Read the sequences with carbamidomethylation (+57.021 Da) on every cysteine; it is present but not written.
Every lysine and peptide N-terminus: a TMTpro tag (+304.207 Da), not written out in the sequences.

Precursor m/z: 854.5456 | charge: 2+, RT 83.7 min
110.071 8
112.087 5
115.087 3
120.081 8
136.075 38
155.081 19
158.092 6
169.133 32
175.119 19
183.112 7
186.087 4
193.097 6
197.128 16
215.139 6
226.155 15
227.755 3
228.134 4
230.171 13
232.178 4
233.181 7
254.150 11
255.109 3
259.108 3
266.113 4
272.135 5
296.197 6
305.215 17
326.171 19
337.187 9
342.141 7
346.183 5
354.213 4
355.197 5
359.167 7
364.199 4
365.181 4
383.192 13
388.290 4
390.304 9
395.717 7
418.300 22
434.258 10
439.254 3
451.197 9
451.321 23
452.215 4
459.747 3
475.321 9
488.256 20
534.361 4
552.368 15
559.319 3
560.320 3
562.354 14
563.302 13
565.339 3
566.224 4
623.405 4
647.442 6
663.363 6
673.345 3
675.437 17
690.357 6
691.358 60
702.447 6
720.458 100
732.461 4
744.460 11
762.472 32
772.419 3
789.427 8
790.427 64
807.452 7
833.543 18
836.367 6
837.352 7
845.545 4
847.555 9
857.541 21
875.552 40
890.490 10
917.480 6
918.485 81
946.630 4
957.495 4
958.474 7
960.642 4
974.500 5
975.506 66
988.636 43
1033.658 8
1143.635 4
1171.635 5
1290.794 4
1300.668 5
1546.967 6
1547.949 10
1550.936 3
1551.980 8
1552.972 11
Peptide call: LGSLSLLPATK
Confidence in the match: 0.99
Modified residues: only the fixed ones
Explained intensity: 35%
From protein: Acetyl-CoA acetyltransferase, mitochondrial (ACAT1, P24752)
Observed mass: 1707.077 Da
Specificity: one end was not made by the enzyme
Stretches of unproven order: none
Peak annotations: 720.458 (y4), 988.636 (b7), 875.552 (b6), 762.472 (b5), 451.321 (y1), 418.300 (b1), 857.541 (b6-H2O), 833.543 (y5), 675.437 (b4), 305.215 (tag ion), 552.368 (y2), 562.354 (b3), 744.460 (b5-H2O), 847.555 (a6), 475.321 (b2), 390.304 (a1), 1033.658 (y7), 647.442 (a4), 702.447 (y4-H2O), 534.361 (a3), 623.405 (y3), 960.642 (a7), 1290.794 (y10), 845.545 (p-H2O++), 946.630 (y6)

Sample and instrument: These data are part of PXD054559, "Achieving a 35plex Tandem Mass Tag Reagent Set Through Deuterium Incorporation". Sampled organism(s): Homo sapiens. The sample: material: cells. Digestion enzyme: trypsin. For these spectra the fragmentation method was HCD.